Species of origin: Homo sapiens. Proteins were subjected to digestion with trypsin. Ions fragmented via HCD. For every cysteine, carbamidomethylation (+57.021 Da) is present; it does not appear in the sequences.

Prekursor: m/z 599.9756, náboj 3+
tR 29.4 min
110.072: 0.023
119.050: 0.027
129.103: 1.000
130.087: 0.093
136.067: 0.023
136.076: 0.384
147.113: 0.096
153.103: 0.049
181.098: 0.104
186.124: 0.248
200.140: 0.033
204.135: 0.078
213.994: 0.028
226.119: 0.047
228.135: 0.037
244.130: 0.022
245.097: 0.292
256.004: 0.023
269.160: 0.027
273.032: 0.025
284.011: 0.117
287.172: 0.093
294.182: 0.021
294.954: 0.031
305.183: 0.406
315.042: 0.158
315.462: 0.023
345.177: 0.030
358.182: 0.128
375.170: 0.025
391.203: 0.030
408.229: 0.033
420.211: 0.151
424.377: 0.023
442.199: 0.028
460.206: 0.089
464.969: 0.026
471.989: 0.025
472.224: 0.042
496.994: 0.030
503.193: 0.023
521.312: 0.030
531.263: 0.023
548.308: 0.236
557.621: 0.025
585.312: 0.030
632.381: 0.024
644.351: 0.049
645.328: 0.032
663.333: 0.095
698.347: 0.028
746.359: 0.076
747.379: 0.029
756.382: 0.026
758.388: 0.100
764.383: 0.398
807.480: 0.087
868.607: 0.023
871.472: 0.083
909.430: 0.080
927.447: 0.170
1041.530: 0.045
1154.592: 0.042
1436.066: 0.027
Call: TGKPM[+15.9949]INLYTDKDTGK
Certainty: 0.99
Modified residues: oxidation on M5
Theoretical neutral mass: 1796.8979 Da
Precursor error: +4.0 ppm
Bond coverage: 12 of 15
Source protein: TATA-binding protein-associated factor 2N (TAF15, Q92804)
Identified fragments: 129.103 = y1-H2O, 305.183 = y3, 764.383 = y7, 136.076 = imm(Y), 245.097 = internal PM[+15.9949], 186.124 = y2-H2O, 548.308 = y5, 927.447 = y8, 420.211 = y4, 358.182 = internal PM[+15.9949]I, 758.388 = b7, 147.113 = y1, 663.333 = y6, 130.087 = y1-NH3, 287.172 = b3, 460.206 = internal TDKD, 807.480 = b8-CH4SO, 871.472 = b8, 909.430 = y8-H2O, 204.135 = y2, 746.359 = y7-H2O, 644.351 = b6, 1154.592 = y10, 472.224 = internal PM[+15.9949]IN, 228.135 = internal IN, 200.140 = internal IN-CO, 645.328 = y6-H2O, 345.177 = internal TDK, 585.312 = internal PM[+15.9949]INL, 747.379 = b13++, 269.160 = b3-H2O, 756.382 = y13++, 375.170 = internal M[+15.9949]IN, 531.263 = b5, 244.130 = internal DK